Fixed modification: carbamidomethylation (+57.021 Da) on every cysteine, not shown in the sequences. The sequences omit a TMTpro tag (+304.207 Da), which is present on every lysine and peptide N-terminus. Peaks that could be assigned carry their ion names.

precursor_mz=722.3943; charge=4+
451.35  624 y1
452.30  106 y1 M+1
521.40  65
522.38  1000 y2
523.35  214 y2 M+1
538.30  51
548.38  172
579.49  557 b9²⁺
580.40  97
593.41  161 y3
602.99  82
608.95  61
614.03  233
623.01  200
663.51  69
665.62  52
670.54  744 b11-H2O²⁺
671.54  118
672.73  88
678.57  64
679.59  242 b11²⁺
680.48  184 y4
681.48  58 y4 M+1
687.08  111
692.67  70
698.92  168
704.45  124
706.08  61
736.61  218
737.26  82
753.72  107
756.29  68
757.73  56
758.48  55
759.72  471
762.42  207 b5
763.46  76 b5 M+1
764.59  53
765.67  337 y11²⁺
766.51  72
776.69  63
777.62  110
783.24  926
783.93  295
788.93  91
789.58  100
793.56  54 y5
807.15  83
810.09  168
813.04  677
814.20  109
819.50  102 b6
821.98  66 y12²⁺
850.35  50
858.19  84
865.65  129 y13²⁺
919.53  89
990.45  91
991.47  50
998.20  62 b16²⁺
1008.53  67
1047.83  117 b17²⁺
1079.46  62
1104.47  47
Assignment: ATDAVGPQLSLANCYEVLSAAK
Reliability: very strong
Close rivals: none
Precursor error: +0.9 ppm | Bond coverage: 11 of 21 | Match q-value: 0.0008 | Protein: Kelch repeat and BTB domain-containing protein 11 (KBTBD11, O94819) | Protein positions: 223-244 | Species: Homo sapiens

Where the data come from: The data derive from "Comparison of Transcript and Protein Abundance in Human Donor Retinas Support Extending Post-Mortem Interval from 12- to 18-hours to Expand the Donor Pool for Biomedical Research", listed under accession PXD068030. The biological material was derived from Homo sapiens. Conditions of this sample: material: retina (macular punch inferior to fovea); mixed in multiplex: post-mortem interval 12 h and 18 h, 7 donors; fraction: high pH fraction 29% acetonitrile. The peptides come from proteins digested with trypsin. How were the spectra acquired? On Orbitrap Eclipse, using CID. Fragment m/z values are accurate only to about 0.5.